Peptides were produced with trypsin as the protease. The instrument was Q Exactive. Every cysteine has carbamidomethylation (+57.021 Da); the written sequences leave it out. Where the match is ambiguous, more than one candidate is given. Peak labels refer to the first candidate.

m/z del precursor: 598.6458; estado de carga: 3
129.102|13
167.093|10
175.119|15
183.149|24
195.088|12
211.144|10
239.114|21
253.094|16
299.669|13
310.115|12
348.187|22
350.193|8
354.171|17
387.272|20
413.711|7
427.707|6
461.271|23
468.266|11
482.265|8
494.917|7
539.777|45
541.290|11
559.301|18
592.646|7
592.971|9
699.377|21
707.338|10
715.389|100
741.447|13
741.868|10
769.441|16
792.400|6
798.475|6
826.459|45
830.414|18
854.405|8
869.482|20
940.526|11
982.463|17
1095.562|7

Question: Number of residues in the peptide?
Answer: 17 residues in total.

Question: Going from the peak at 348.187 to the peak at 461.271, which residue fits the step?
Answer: The gap amounts to 113.084; the matching residue is leucine or isoleucine (L/I) at residue mass 113.084.

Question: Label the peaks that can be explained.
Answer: 129.102 [y1-H2O], 183.149 [a2], 211.144 [b2], 299.669 [y6^2+], 348.187 [y4], 350.193 [y7^2+], 354.171 [b6^2+], 427.707 [b7^2+], 461.271 [y5], 494.917 [y14^3+], 592.646 [prec-H2O^3+], 592.971 [prec-NH3^3+], 699.377 [y7], 707.338 [b6], 741.868 [y14^2+], 792.400 [y15^2+], 854.405 [b7], 869.482 [y9], 940.526 [y10], 982.463 [b9], 1095.562 [b10]

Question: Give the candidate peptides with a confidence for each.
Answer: PLTHEEFAGLTHLGSGK (prob. 0.99)